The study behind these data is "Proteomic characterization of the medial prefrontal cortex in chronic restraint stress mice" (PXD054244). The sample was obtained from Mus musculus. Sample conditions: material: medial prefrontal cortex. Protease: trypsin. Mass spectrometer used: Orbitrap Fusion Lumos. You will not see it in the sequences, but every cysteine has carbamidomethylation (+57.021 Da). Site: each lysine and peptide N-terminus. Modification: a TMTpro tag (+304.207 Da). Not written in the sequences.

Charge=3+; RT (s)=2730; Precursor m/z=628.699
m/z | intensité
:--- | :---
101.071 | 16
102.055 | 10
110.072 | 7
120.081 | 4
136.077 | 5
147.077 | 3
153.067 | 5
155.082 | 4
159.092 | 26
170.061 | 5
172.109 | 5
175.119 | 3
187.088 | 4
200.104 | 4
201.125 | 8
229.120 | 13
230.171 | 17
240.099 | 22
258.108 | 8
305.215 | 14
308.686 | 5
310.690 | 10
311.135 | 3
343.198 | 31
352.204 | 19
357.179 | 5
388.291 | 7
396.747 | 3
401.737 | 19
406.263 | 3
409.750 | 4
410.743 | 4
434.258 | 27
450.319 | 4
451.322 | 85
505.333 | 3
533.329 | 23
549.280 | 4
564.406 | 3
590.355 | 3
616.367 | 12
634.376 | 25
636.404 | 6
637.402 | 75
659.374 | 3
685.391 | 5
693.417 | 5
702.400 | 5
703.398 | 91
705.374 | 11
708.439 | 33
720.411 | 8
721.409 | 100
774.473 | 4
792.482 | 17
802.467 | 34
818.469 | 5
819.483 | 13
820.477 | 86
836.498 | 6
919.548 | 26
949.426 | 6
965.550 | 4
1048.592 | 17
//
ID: EVTSVVEQAWK
Chance of being right: 99%
PTMs: only the fixed ones
Share of listed intensity explained: 78%
Backbone bonds with an ion: 10 of 10
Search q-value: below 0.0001
Taxon: Mus musculus
Order not fixed by the main ion series: none
Peak annotations: 451.32 is y1+; 637.40 is y2+; 708.44 is y3+; 836.50 is y4+; 965.55 is y5+; 434.26 is b1+; 533.33 is b2+; 634.38 is b3+; 721.41 is b4+; 820.48 is b5+; 919.55 is b6+; 1048.59 is b7+; 310.69 is y2-NH3++; 616.37 is b3-H2O+; 703.40 is b4-H2O+; 802.47 is b5-H2O+; 406.26 is a1+; 505.33 is a2+; 693.42 is a4+; 792.48 is a5+; 172.11 is internal-QA-CO; 200.10 is internal-QA; 201.13 is internal-VT; 229.12 is internal-VE; 240.10 is internal-EQ-H2O; 258.11 is internal-EQ; 357.18 is internal-VEQ; 101.07 is imm. Q; 102.06 is imm. E; 159.09 is imm. W; 305.22 is whole tag